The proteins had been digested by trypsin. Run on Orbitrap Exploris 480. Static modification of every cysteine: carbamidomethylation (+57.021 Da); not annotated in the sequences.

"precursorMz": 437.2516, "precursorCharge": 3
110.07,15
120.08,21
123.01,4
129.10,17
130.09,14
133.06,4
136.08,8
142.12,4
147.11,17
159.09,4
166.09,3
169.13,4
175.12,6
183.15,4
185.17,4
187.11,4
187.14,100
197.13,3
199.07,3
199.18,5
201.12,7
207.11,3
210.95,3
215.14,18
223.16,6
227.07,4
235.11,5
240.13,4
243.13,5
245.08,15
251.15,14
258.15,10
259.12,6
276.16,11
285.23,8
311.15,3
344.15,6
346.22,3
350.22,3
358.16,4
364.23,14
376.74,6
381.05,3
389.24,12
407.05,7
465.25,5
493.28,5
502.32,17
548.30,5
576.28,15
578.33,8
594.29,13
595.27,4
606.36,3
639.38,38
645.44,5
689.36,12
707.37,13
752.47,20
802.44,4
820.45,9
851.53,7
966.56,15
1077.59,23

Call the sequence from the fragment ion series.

Since the precursor at m/z 437.2516 has charge 3+, its neutral mass is 1308.733 Da.

Here is the y series, read from the C-terminus and starting from water plus a proton (19.018):
y1 147.11: +128.09 = K
y2 276.16: +129.05 = E
y3 389.24: +113.08 = L/I
y4 502.32: +113.08 = L/I
y5 639.38: +137.06 = H
y6 752.47: +113.09 = L/I
y7 851.53: +99.06 = V
y8 966.56: +115.03 = D
From the last y ion to the intact peptide (MH+): 343.18 = an open gap

Together the steps give [343.18 Da]DVLHLLEK, with each open stretch written as its mass. L stands for leucine or isoleucine, which have the same mass.

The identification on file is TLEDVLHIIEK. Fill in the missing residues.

343.18 = TLE (calculated 343.174)
The whole peptide comes to 1308.729 Da, against 1308.733 measured.

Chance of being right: 99%
Annotated peaks:
- H immonium, 110.07
- y1-18, 129.10
- y1-17, 130.09
- y1, 147.11
- a2, 187.14
- b2-18, 197.13
- b2, 215.14
- internal-LH-28, 223.16
- internal-ED-18, 227.07
- internal-LE, 243.13
- internal-ED, 245.08
- internal-LH, 251.15
- y2-18, 258.15
- y2, 276.16
- internal-EDV, 344.15
- internal-VLH, 350.22
- internal-LED, 358.16
- internal-LHI, 364.23
- y6^2+, 376.74
- y3, 389.24
- internal-DVLH, 465.25
- internal-HIIE, 493.28
- y4, 502.32
- y5, 639.38
- y6, 752.47
- y7, 851.53
- y8, 966.56
- y9-18, 1077.59